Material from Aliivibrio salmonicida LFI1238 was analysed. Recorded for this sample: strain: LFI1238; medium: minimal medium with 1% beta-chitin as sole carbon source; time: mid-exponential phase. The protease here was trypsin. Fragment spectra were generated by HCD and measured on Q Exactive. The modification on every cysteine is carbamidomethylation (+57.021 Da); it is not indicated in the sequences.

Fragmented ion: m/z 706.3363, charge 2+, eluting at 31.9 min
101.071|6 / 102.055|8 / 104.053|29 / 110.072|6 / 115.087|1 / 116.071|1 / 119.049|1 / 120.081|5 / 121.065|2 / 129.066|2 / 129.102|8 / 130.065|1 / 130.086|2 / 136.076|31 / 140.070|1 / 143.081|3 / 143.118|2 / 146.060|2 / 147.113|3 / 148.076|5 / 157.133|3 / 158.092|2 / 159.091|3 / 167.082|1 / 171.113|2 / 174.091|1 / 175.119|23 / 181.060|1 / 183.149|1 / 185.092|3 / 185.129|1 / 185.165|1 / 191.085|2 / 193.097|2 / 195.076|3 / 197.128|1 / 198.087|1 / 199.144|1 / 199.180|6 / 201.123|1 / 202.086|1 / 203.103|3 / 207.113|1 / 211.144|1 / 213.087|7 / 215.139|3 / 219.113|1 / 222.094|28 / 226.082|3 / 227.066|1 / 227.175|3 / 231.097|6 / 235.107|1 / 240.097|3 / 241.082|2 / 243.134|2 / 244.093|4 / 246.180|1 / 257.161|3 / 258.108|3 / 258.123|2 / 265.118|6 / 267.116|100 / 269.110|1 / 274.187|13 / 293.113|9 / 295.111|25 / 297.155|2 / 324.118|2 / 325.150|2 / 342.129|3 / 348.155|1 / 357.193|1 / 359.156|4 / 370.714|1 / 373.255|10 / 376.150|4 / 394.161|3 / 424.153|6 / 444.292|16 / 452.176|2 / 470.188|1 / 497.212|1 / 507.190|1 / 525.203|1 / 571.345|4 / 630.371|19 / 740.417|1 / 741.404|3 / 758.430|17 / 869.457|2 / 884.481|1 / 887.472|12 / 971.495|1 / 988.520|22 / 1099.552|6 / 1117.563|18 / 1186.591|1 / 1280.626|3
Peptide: MYETEQWAVVR (99%)
Mods: none
Calculated mass: 1410.6602 Da
Explained intensity: 74%
Cleavages seen: 10 of 10
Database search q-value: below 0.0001
Protein match: Exported protein (VSAL_I2192, B6EIK7)
Organism: Aliivibrio salmonicida
Neutral mass: 1410.658 Da
Explained peaks: y1 (175.119) | y2 (274.187) | y3 (373.255) | y4 (444.292) | y5 (630.371) | y6 (758.430) | y7 (887.472) | y8 (988.520) | y9 (1117.563) | y10 (1280.626) | b2 (295.111) | b3 (424.153) | b4 (525.203) | y1-NH3 (158.092) | y2-NH3 (257.161) | y6-NH3 (741.404) | y7-H2O (869.457) | y8-NH3 (971.495) | y9-H2O (1099.552) | b4-H2O (507.190) | a2 (267.116) | internal AV-CO (143.118) | internal AV (171.113) | internal VV (199.144) | internal ET-CO (203.103) | internal ET-H2O (213.087) | internal ET (231.097) | internal EQ-H2O (240.097) | internal EQ (258.108) | internal WA (258.123) | internal YE-CO (265.118) | internal YE (293.113) | internal WAV (357.193) | internal TEQ (359.156) | internal YET-H2O (376.150) | internal YET (394.161) | immonium Q (101.071) | immonium E (102.055) | immonium M (104.053) | immonium Y (136.076) | immonium W (159.091)